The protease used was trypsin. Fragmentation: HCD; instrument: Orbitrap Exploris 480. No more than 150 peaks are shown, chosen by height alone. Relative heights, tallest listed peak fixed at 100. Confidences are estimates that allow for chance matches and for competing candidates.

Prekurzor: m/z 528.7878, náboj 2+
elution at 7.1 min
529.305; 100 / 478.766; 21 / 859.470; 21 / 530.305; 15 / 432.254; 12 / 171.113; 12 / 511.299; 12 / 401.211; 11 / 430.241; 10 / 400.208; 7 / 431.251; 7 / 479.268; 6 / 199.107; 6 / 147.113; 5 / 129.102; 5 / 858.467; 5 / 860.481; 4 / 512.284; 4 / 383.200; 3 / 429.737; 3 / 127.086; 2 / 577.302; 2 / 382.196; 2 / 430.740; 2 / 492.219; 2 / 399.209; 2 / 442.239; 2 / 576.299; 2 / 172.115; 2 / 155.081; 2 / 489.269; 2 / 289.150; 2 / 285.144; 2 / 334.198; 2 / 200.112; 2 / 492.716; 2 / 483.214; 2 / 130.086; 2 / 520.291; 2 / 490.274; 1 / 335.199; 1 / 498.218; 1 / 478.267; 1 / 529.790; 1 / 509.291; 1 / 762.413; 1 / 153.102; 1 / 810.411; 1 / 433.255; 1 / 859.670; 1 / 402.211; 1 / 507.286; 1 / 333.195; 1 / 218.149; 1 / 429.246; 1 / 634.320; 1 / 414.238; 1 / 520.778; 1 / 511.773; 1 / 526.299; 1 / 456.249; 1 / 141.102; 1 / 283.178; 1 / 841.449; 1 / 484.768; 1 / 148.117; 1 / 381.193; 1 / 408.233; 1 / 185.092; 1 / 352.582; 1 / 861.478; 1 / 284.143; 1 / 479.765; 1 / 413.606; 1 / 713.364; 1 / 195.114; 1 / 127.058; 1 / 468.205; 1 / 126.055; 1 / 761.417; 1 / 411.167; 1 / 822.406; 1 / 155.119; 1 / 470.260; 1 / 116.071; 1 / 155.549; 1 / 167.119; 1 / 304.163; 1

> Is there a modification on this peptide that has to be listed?
Yes. The peptide carries the following: carbamidomethylation on K4.

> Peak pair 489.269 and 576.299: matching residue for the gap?
The step is 87.030; serine (S) has residue mass 87.032 and matches it.

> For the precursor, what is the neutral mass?
The neutral mass is 1055.561 Da, from (m/z − 1.00728) × 2.

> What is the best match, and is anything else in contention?
TPPK(cam)SPSSAK (confidence 90%)

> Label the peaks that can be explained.
147.113 y1
218.149 y2
489.269 y5
576.299 y6
761.417 y7
858.467 y8
429.737 y8++
478.267 y9++
199.107 b2
129.102 y1-H2O
130.086 y1-NH3
841.449 y8-NH3
822.406 b8-NH3
171.113 a2
148.117 y1 isotope
172.115 a2 isotope
200.112 b2 isotope

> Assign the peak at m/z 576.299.
m/z 576.299 is identified as y6, representing the last 6 residues (SPSSAK), charge 1+.